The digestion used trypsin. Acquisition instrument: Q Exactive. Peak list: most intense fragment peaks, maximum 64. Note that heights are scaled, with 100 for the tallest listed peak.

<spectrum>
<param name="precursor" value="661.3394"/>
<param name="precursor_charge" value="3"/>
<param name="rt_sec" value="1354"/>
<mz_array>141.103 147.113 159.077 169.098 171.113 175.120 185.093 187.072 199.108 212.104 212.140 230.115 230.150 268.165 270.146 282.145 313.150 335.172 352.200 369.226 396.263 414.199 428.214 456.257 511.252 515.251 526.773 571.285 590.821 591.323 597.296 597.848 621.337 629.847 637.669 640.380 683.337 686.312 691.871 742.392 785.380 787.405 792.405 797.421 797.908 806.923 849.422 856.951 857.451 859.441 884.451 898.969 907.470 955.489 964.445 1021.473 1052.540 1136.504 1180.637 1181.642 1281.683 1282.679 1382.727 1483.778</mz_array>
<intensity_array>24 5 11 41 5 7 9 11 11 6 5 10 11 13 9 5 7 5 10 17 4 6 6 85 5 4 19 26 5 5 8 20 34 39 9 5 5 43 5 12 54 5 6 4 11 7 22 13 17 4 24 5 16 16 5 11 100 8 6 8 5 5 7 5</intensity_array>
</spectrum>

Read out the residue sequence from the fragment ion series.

In neutral form, the 3+ precursor at m/z 661.3394 has a mass of 1980.996 Da.

Here is the y series, read from the C-terminus and starting from water plus a proton (19.018):
y1 175.120: +156.102 = R
y3 369.226: +194.106 = a mass that would fit P + P
y4 456.257: +87.031 = S
y5 571.285: +115.028 = D
y6 686.312: +115.027 = D
y7 785.380: +99.068 = V
y8 884.451: +99.071 = V
y9 955.489: +71.038 = A
y10 1052.540: +97.051 = P
y11 1180.637: +128.097 = K
y12 1281.683: +101.046 = T
y13 1382.727: +101.044 = T
y14 1483.778: +101.051 = T
What is left from the last y ion to MH+: 498.23 = a gap of unknown composition

For the b series, read from the N-terminus and start from a proton (1.007):
b2 169.098: +168.091 = a gap that could be A + P
b3 270.146: +101.048 = T

Between the cleavages of b 270.146 and y 1483.778, by the precursor mass: 229.09 = a gap that could be D + N, or Q + T

These singly charged ions give only part of the sequence: {168.091}T{229.09}TTTKPAVVDDS{194.106}R.

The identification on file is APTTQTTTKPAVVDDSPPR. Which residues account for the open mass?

The gap of 168.091 is AP, calculated 168.090.
The gap of 229.09 is TQ, calculated 229.106.
The gap of 194.106 is PP, calculated 194.106.
The peptide's calculated mass is 1981.012 Da.

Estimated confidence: 0.90
Ions assigned:
1052.540 y10
456.257 y4
785.380 y7
686.312 y6
169.098 b2
571.285 y5
141.103 a2
884.451 y8
526.773 y10++
857.451 y16++ isotope
369.226 y3
955.489 y9
907.470 y17++
856.951 y16++
268.165 internal PAV
742.392 y14++
199.108 internal PT
230.150 internal TK
797.908 y15-NH3++
230.115 internal TQ
352.200 y3-NH3
270.146 b3
637.669 y18+++
185.093 internal SP
175.120 y1
1382.727 y13
428.214 internal PTTQ
1180.637 y11
212.104 internal TQ-H2O
1282.679 y12 isotope
171.113 internal AV
212.140 internal TK-H2O
591.323 y11++ isotope
282.145 internal SPP
590.821 y11++
691.871 y13++
683.337 b7-H2O
1483.778 y14
1281.683 y12
396.263 internal KPAV
797.421 y15-H2O++